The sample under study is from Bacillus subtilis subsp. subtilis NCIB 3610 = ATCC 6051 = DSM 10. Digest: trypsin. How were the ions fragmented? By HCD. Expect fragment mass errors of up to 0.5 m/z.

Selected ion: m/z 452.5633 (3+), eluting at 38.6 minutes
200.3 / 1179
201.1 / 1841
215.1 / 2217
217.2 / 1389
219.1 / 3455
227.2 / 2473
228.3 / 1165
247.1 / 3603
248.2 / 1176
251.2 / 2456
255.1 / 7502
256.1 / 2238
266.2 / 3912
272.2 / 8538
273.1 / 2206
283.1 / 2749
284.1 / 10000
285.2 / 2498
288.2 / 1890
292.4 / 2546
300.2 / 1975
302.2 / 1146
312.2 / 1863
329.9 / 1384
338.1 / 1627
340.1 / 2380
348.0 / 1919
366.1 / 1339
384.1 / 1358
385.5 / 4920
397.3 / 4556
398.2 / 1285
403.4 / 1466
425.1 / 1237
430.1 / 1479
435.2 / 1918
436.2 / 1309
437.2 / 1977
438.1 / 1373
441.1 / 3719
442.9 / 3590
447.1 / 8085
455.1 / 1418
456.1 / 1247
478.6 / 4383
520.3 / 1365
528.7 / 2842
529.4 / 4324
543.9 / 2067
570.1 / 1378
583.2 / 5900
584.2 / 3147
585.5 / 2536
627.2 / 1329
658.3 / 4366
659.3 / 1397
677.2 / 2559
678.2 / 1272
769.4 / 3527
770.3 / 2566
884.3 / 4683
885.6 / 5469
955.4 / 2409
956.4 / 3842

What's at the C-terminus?
K (lysine).

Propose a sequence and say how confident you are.
WLTADGEWIHK - 99%

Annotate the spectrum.
272.2 (a2); 284.1 (y2); 300.2 (b2); 385.5 (y6^2); 397.3 (y3); 398.2 (y3 iso1); 442.9 (y7^2); 478.6 (y8^2); 528.7 (y9^2); 583.2 (y4); 769.4 (y6); 884.3 (y7); 955.4 (y8)